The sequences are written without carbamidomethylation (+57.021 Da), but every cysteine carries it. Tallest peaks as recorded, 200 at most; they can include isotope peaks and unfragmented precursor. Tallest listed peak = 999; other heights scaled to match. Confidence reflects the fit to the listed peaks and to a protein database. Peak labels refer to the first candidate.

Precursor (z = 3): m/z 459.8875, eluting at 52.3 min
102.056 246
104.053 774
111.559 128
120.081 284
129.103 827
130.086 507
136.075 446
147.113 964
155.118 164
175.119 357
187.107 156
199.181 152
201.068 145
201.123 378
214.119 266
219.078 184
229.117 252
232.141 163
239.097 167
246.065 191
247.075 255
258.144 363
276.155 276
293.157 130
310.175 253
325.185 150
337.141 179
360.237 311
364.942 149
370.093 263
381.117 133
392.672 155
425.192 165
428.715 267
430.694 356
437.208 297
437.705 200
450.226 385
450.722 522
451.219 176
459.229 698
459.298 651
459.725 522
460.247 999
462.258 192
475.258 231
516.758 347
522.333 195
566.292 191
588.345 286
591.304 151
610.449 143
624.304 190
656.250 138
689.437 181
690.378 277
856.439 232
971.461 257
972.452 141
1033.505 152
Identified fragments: imm(E) at 102.056, imm(M) at 104.053, y1-18 at 129.103, y1-17 at 130.086, y1 at 147.113, a2 at 219.078, b2 at 247.075, y2-18 at 258.144, y2 at 276.155, y9^2+ at 516.758, y10^2+ at 566.292
Best candidate: MDVMSRPLGDEK
How sure: high
Precursor mass error: -1.6 ppm; Explained intensity: 28%; Bond coverage: 4 of 11; Observed mass: 1376.641 Da; Residues whose order the peaks leave open: M1-D2, M4-D10

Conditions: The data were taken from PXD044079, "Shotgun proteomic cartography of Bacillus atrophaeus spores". Derived from Bacillus atrophaeus ATCC 9372. The peptides come from proteins digested with trypsin. Mass spectrometer used: Q Exactive HF.